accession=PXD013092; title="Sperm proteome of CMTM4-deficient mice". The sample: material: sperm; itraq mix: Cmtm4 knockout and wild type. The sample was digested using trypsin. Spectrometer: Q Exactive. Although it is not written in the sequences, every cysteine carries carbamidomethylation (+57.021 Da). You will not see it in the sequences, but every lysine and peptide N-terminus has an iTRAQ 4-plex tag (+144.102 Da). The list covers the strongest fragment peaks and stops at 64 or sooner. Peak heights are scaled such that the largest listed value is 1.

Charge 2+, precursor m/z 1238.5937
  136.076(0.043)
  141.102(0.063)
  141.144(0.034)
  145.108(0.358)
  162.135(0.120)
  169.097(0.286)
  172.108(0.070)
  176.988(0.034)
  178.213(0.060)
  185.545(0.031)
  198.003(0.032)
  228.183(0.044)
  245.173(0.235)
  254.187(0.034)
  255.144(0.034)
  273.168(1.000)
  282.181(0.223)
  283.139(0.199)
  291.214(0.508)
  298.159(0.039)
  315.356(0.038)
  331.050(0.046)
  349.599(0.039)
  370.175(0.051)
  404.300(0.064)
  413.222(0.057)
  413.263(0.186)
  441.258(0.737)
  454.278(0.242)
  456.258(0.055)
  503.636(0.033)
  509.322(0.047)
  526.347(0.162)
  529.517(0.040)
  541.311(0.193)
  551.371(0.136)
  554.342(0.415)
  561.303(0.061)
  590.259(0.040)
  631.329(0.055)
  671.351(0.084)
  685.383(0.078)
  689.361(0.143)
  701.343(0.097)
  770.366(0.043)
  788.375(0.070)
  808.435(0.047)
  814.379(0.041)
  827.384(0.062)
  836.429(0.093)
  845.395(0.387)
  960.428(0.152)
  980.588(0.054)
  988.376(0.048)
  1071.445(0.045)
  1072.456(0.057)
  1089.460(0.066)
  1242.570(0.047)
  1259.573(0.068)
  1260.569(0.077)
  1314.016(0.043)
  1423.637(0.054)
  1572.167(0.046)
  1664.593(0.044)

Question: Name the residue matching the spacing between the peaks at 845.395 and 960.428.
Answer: gap=115.033; residue=aspartate (D); residue mass=115.027

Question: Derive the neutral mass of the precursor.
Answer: (m/z − 1.00728) × 2 = 2475.173 Da.

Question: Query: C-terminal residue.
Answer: Residue: lysine (K).

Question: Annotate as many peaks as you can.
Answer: 291.21: y1, 454.28: y2, 541.31: y3, 701.34: y4, 788.38: y5, 845.40: y6, 960.43: y7, 1089.46: y8, 1259.57: y10, 273.17: b1, 441.26: b3, 554.34: b4, 685.38: b5, 770.37: y5-H2O, 827.38: y6-H2O, 1071.45: y8-H2O, 245.17: a1, 413.26: a3, 526.35: a4, 141.10: internal PA-CO, 169.10: internal PA, 282.18: internal PAI, 283.14: internal PGQ, 370.18: internal PGQS, 413.22: internal PAIM, 590.26: internal PGQSYG, 136.08: immonium Y, 145.11: cleaved tag, 1072.46: y8-H2O 13C, 1260.57: y10 13C

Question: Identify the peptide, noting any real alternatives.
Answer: QPAIMPGQSYGLEDGSCSYK
Posterior probability: 0.99
Not ruled out: none in contention

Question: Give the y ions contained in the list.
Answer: y1, y2, y3, y4, y5, y6, y7, y8 and y10.

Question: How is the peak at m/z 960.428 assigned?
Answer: At m/z 960.428: y7, corresponding to the last 7 residues (DGSCSYK), charge 1+.